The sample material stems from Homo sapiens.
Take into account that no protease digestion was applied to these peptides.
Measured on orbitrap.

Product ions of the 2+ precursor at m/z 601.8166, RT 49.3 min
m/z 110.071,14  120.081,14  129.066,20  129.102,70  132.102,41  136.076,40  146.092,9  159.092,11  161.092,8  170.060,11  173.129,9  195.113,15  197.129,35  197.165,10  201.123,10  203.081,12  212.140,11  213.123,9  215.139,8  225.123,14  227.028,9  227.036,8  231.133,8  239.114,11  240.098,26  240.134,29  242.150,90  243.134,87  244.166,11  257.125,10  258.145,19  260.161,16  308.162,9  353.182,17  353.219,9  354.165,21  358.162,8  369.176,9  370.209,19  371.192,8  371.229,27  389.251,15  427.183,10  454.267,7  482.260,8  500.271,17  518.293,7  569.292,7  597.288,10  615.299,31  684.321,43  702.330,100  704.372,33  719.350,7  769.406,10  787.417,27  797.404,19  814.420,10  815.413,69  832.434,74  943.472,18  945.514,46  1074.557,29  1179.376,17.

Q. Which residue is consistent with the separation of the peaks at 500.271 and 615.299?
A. The distance between the peaks is 115.028, which fits the residue mass of aspartate (D), 115.027.

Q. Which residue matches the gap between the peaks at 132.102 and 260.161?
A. Gap 128.059: glutamine (Q), residue mass 128.059.

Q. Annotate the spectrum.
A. 132.102 (y1 +L); 260.161 (y2 +Q); 258.145 (b2 +KE); 371.229 (b3 +L); 500.271 (b4 +E); 615.299 (b5 +D); 702.330 (b6 +S); 815.413 (b7 +L); 943.472 (b8 +Q); 242.150 (y2-H2O); 243.134 (y2-NH3); 370.209 (y3-H2O); 371.192 (y3-NH3); 240.134 (b2-H2O); 353.219 (b3-H2O); 482.260 (b4-H2O); 597.288 (b5-H2O); 684.321 (b6-H2O); 797.404 (b7-H2O); 787.417 (a7); 358.162 (internal LED)

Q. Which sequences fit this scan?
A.
- KELEDSLQQL - secure

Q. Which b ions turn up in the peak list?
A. b2, b3, b4, b5, b6, b7 and b8.

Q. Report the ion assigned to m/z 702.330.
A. Identity of m/z 702.330: b6 - the first 6 residues (KELEDS), charge 1+.

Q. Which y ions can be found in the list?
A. y1 and y2.

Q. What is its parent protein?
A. Nesprin-2 (SYNE2, Q8WXH0), residues 1936 to 1945.